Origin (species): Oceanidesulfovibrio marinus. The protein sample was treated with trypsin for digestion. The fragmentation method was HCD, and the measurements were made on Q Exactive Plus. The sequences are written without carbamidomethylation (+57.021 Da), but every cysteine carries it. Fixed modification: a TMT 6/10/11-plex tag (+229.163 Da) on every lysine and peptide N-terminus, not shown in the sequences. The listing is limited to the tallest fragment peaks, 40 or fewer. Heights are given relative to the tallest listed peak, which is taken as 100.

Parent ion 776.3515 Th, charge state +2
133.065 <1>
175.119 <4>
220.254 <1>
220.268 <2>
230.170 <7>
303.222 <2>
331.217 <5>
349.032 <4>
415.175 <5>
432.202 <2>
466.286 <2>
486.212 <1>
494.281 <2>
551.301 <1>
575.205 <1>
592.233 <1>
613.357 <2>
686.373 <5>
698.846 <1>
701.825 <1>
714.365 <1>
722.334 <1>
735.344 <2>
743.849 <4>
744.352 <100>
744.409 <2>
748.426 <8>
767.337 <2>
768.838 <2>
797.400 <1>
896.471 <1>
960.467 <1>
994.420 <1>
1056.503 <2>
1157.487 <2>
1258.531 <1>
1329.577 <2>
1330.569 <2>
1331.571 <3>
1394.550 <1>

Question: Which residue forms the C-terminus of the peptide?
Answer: R (arginine).

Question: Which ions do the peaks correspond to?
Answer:
ion	m/z
y1 +R	175.119
y3 +PC	432.202
y4 +C	592.233
b1 +T	331.217
b2 +Y	494.281
b3 +G	551.301
b4 +Y	714.365
b6 +M(+15.99)V	960.467
y3-NH3	415.175
y4-NH3	575.205
y8-CH4SO	994.420
y9-CH4SO	1157.487
b5-CH4SO	797.400
b6-CH4SO	896.471
b7-CH4SO	1056.503
a1	303.222
a2	466.286
a4	686.373
parent-CH4SO(2+)	744.352
parent-H2O(2+)	767.337
whole tag	230.170

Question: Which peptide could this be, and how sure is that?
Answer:
1) TYGYM(+15.99)VCPCR: secure, 99%